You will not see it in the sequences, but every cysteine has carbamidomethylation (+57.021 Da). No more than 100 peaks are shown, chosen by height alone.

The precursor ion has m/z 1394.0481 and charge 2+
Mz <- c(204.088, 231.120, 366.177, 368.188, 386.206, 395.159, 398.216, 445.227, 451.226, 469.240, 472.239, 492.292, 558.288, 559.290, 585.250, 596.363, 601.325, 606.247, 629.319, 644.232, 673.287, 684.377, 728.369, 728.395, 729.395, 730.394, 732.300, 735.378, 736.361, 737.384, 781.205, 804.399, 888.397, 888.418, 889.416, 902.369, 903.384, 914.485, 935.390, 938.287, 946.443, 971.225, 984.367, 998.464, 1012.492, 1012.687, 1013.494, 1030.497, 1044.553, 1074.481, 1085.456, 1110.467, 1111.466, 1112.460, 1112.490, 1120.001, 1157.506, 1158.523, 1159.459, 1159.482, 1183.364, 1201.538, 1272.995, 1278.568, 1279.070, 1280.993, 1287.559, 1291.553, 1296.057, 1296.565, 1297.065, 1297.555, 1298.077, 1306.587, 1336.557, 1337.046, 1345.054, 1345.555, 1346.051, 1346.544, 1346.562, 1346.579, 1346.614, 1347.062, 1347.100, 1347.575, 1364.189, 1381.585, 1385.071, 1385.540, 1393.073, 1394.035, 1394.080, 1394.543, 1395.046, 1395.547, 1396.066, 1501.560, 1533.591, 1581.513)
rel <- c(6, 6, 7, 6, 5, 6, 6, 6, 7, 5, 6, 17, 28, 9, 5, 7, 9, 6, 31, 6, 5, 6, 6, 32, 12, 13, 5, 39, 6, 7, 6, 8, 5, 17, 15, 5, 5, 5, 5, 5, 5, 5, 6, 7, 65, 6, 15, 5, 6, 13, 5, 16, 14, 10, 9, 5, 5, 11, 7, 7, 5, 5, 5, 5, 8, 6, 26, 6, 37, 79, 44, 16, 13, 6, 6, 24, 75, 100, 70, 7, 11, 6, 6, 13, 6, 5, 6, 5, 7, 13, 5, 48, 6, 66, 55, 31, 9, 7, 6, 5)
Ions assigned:
mz,ion
492.292,y4
735.378,y7
902.369,y8
1159.482,y11
386.206,b3
558.288,b5
629.319,b6
728.395,b7
888.418,b8
1074.481,b10
804.399,y8-H3PO4
1280.993,y24-H3PO4^2+
368.188,b3-H2O
469.240,b4-H2O
1157.506,b11-H3PO4
601.325,a6
1345.054,parent-H3PO4^2+
1385.540,parent-NH3^2+
1394.035,parent^2+
559.290,b5 M+1
729.395,b7 M+1
889.416,b8 M+1
1345.555,parent-H3PO4^2+ M+1
1346.051,parent-H3PO4^2+ M+2
1346.544,parent-H3PO4^2+ M+3
1346.562,parent-H3PO4^2+ M+3
1394.543,parent^2+ M+1
1395.046,parent^2+ M+2
1395.547,parent^2+ M+3
Putative peptide: KQETAAVCGET[+79.9663]DEEAGES[+79.9663]GGEGIFR [very strong]
PTMs: phosphorylation on T11 and phosphorylation on S18; Elemental formula: C106H169N31O51P2S; Calculated mass: 2786.0780 Da; Share of listed intensity explained: 50%; Bond coverage: 10 of 24; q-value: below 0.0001; Source protein: Proline-rich protein 12 (PRR12, Q9ULL5); Protein positions: 1551-1575; Species: Homo sapiens

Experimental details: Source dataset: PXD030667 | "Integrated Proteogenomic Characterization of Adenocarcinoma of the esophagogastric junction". Taxon: Homo sapiens. For digestion, trypsin was used. MS used: autoflex.